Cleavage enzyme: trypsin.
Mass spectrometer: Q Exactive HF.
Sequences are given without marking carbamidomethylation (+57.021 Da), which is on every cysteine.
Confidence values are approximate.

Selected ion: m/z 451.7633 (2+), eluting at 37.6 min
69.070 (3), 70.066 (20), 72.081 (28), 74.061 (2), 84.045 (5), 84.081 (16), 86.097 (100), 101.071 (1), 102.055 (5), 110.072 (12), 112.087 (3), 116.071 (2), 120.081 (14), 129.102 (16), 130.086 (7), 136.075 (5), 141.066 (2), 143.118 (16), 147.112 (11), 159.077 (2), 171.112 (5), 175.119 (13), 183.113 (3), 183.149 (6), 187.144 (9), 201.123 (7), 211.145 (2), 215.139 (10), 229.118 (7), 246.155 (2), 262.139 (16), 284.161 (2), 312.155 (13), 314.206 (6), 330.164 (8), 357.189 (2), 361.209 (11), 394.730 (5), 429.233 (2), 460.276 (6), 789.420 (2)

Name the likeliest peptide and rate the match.
  IDTLVVDK | high, 99%

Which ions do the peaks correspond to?
147.112 y1+; 262.139 y2+; 361.209 y3+; 460.276 y4+; 229.118 b2+; 330.164 b3+; 129.102 y1-H2O+; 130.086 y1-NH3+; 312.155 b3-H2O+; 201.123 a2+; 187.144 TL-CO internal; 215.139 TL internal; 314.206 TLV internal; 429.233 DTLV internal; 72.081 V immonium; 74.061 T immonium; 84.081 K-NH3 immonium; 86.097 L/I immonium

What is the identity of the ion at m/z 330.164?
Ion b3+ is the peak at m/z 330.164: the first 3 residues (IDT), charge 1+.

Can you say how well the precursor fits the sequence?
The calculated value is m/z 451.7633, and the resulting error is 0.0 ppm.

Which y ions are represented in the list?
y1, y2, y3 and y4.

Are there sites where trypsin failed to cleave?
It has none.